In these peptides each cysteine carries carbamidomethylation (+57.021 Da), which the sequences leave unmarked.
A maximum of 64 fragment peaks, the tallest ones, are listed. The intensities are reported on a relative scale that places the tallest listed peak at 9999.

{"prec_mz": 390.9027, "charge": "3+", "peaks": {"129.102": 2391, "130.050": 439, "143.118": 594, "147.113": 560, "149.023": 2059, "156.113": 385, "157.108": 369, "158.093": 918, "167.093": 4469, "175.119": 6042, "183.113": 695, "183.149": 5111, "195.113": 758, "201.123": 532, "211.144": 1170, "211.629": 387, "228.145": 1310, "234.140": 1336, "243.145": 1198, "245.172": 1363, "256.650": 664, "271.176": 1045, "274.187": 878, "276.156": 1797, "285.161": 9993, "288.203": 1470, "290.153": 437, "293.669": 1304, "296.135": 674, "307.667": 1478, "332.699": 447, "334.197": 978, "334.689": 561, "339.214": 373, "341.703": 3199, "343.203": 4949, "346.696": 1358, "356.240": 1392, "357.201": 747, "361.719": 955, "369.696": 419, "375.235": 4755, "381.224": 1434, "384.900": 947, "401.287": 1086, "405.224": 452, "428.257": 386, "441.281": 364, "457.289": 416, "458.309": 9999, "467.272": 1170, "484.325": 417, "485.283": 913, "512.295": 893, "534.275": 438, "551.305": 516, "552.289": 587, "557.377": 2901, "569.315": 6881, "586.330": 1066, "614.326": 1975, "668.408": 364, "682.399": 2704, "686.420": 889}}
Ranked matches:
- RAKEEVGLLR, probability 99%
Modified residues: none; Theoretical neutral mass: 1169.6881 Da; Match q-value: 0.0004; Order not shown by the fragments: R1-A2
What each peak is:
y1-H2O: 157.108
y1-NH3: 158.093
y1: 175.119
b2: 228.145
b4-H2O(2+): 234.140
b4(2+): 243.145
y2-NH3: 271.176
y2: 288.203
b5(2+): 307.667
b3-NH3: 339.214
b3: 356.240
b6(2+): 357.201
parent-H2O(3+): 384.900
y3: 401.287
y4-NH3: 441.281
a4: 457.289
y4: 458.309
b4-H2O: 467.272
b4: 485.283
y5: 557.377
a5: 586.330
b5: 614.326
y6-H2O: 668.408
y6: 686.420

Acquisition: The biological material was derived from Homo sapiens. Recorded for this sample: material: purified recombinant MRN complex with ATM and DNA; strain: Expi293F (expression host); treatment: BS3 crosslinking with 80 bp dsDNA, ATP and ATM; extract: in-gel trypsin digest. The peptides come from proteins digested with trypsin. Mass spectrometer used: Orbitrap Exploris 480. These are deconvoluted peaks, so an ion of higher charge, the precursor included, can appear at its 1+ m/z.